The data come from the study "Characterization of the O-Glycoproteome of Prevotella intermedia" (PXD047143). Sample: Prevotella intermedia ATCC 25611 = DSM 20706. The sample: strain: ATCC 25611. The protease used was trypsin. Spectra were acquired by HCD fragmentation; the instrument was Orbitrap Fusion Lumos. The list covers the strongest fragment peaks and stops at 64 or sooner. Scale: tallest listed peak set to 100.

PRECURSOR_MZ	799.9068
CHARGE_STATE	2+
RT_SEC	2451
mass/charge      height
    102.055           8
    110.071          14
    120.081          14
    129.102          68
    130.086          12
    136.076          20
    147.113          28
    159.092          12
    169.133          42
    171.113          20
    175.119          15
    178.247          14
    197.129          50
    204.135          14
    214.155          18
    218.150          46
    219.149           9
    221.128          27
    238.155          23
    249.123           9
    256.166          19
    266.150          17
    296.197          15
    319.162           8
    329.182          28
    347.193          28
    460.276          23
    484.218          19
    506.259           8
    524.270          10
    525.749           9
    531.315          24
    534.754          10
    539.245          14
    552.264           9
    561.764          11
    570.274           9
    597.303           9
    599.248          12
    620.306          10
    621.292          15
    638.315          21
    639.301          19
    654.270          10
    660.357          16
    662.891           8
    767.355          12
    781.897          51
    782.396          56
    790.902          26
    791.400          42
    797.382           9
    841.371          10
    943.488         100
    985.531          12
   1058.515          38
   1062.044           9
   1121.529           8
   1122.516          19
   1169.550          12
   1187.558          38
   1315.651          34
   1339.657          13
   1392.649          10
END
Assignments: -
First choice: not identified
Neutral mass: 1597.799 Da